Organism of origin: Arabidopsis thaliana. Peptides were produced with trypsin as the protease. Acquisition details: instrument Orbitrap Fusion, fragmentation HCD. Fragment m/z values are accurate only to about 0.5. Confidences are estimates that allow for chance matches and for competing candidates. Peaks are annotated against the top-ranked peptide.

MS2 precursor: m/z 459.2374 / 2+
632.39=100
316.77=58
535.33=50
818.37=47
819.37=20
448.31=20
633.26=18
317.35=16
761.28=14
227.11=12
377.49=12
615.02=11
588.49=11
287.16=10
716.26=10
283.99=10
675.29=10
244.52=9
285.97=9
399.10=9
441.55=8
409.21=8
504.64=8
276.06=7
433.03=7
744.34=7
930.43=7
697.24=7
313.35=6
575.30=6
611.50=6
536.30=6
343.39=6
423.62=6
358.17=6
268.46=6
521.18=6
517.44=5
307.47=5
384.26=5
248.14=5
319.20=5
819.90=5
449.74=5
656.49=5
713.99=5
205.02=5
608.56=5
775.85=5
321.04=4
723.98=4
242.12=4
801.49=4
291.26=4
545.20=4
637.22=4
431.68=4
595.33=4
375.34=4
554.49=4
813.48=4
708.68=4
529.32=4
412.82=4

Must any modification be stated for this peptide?
Negative.

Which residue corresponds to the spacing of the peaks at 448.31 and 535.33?
Observed 87.02, residue mass 87.03, matched to serine (S).

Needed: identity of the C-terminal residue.
Arginine, R.

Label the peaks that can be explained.
  276.06 y(2)
  285.97 b(3)
  316.77 y(6)(2+)
  377.49 y(3)
  448.31 y(4)
  535.33 y(5)
  536.30 y(5) 13C
  632.39 y(6)
  633.26 y(6) 13C
  744.34 y(7)-17
  761.28 y(7)
  818.37 y(8)
  819.37 y(8) 13C

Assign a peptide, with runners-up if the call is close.
  VGEPSATTR, probability 0.99

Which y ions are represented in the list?
y2, y3, y4, y5, y6, y7 and y8.

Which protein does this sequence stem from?
Chromatin structure-remodeling complex protein SYD (SYD, F4IHS2), residues 1890 to 1898; it is shared, with other genes numbering 4.